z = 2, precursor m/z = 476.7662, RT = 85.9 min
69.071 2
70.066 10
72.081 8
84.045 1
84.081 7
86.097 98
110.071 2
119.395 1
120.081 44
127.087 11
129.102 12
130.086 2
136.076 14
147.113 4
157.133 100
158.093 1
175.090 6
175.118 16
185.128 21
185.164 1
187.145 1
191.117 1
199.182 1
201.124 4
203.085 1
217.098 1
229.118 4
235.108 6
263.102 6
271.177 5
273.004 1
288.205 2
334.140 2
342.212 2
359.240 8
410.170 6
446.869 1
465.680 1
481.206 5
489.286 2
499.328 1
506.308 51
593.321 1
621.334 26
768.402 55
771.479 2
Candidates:
1. AIFDFAIR - confident
Modifications: none
Formula: C46H69N11O11
Monoisotopic mass: 951.5178 Da
Precursor mass error: +0.0 ppm
Bond coverage: 6 of 7
From protein: Beta-ketoacyl-[acyl-carrier-protein] synthase III (fabH, Q8DSN2)
Organism: Streptococcus mutans
Residues whose order the peaks leave open: A1-I2
Marked peaks: immonium L/I 86.10, immonium F 120.08, a2 157.13, y1-NH3 158.09, y1 175.12, b2 185.13, internal FD-CO 235.11, internal FD 263.10, y2-NH3 271.18, y2 288.21, internal DFA 334.14, y3-NH3 342.21, y3 359.24, internal FDF 410.17, internal FDFA 481.21, y4-NH3 489.29, y4 506.31, y5 621.33, y6 768.40

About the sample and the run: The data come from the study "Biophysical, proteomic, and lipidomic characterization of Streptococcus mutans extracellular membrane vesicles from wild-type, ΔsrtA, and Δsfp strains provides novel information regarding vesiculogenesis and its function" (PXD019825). Organism: Streptococcus mutans serotype C. Sample details: material: cytoplasmic membrane; medium: Terleckyj defined medium; genotype: srtA deletion. Protein cleavage by trypsin. The instrument used was Q Exactive HF.